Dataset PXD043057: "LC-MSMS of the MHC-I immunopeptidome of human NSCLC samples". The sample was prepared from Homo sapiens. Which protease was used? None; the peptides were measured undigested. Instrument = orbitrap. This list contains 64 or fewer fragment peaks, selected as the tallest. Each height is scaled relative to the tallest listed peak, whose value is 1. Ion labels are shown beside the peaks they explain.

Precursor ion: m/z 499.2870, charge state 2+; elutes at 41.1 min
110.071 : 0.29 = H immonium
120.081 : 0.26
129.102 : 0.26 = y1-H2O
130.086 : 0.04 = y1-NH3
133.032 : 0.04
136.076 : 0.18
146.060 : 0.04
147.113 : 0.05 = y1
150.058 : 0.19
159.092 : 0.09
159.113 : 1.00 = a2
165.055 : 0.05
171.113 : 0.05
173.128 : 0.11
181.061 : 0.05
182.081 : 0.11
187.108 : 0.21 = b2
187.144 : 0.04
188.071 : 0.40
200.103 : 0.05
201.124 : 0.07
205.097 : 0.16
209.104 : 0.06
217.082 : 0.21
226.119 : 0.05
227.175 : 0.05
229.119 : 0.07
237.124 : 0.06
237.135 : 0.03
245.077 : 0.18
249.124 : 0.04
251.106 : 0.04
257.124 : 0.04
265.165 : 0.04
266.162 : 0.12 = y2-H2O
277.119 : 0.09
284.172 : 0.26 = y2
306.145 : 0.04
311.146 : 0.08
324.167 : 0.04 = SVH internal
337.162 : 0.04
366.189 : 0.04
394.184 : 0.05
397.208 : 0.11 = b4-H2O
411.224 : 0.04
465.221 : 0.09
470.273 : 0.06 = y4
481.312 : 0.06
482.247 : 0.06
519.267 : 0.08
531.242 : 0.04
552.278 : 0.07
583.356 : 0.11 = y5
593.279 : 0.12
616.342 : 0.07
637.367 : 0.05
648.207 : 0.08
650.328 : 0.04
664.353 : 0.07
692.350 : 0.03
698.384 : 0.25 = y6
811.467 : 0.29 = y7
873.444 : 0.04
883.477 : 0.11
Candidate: SVLDLSVHK (secure)
Modifications: none | Chemical formula: C44H76N12O14 | Bond coverage: 6 of 8 | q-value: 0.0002 | Measured neutral mass: 996.559 Da
Likely interfering peptide: GQAHAQVTW [z=2] - y1 = 205.097, b3 = 257.124, y2 = 306.145, b4 = 394.184, b5 = 465.221, b6 = 593.279, b7 = 692.350